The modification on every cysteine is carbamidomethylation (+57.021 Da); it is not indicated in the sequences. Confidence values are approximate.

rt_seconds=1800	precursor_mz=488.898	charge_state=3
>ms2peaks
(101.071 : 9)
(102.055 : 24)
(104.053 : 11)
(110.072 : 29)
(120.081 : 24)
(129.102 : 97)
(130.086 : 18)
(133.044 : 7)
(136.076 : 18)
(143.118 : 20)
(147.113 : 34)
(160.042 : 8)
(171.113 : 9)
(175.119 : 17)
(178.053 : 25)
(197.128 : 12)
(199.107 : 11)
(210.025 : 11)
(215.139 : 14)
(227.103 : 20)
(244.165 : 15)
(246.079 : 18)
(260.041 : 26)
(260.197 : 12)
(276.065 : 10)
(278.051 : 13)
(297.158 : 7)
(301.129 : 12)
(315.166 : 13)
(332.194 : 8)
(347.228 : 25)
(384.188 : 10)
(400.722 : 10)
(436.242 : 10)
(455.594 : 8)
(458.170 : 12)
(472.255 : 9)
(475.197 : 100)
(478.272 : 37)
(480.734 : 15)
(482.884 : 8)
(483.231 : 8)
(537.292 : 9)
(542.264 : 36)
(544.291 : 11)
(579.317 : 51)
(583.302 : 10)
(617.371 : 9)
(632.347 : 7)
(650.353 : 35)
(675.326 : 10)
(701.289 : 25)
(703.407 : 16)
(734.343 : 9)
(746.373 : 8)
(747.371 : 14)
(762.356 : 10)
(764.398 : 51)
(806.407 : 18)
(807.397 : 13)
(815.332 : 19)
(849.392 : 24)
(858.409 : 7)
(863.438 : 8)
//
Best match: KADCPENATMSLK
Match confidence: 99%
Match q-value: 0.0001
Neutral mass: 1463.672 Da
Stretches of unproven order: K1-D3, P5-E6
Peak identities: y1 (147.113) | y2 (260.197) | y3 (347.228) | y4 (478.272) | y5 (579.317) | y6 (650.353) | y7 (764.398) | b3 (315.166) | b4 (475.197) | b6 (701.289) | b7 (815.332) | y1-H2O (129.102) | y1-NH3 (130.086) | y6-H2O (632.347) | y7-NH3 (747.371) | b3-H2O (297.158) | b4-NH3 (458.170) | internal PE-CO (199.107) | internal PE (227.103) | internal DC (276.065) | E immonium (102.055) | M immonium (104.053) | C(cam) immonium (133.044)

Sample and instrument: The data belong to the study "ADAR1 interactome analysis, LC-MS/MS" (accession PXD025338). Species: Homo sapiens. The protein sample was treated with trypsin for digestion. MS instrument: Q Exactive | fragmentation: HCD.